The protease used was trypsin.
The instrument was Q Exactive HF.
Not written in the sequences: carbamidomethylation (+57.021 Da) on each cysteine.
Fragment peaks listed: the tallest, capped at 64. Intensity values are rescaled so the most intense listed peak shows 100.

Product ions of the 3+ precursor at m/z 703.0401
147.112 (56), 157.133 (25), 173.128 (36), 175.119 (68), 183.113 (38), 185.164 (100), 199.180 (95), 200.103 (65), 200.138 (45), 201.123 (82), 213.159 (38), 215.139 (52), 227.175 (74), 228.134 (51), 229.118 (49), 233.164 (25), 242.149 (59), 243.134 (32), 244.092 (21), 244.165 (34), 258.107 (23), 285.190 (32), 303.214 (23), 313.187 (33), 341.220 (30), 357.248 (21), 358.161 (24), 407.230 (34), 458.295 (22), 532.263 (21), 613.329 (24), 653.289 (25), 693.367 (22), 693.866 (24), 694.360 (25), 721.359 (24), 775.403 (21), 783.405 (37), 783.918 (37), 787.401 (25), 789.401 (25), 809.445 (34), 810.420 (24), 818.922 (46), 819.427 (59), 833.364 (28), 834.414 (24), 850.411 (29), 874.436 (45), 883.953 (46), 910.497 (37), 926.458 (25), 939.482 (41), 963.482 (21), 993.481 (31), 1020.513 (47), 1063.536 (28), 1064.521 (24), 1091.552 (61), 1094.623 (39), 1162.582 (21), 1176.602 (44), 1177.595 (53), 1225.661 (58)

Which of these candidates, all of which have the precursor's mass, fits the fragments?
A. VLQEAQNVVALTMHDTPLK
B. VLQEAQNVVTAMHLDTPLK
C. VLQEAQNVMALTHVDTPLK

Select C (VLQEAQNVMALTHVDTPLK).

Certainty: strong, 90%
Ions assigned:
ion	m/z
y1	147.112
a2	185.164
b2	213.159
b3	341.220
y3	357.248
y4	458.295
y11^2	613.329
y14-NH3^2	775.403
b7	783.405
y14^2	783.918
y7	809.445
y15-H2O^2	810.420
y15^2	819.427
y16^2	883.953
y8	910.497
y17-NH3^2	939.482
y10	1094.623
y11	1225.661
Likely interfering peptide: AAGLAGIEQWPYK, 2+, precursor 702.37. Ions: b3 200.103, b4 313.187, y3 407.230, y6 850.411, y8 1020.513, y9 1091.552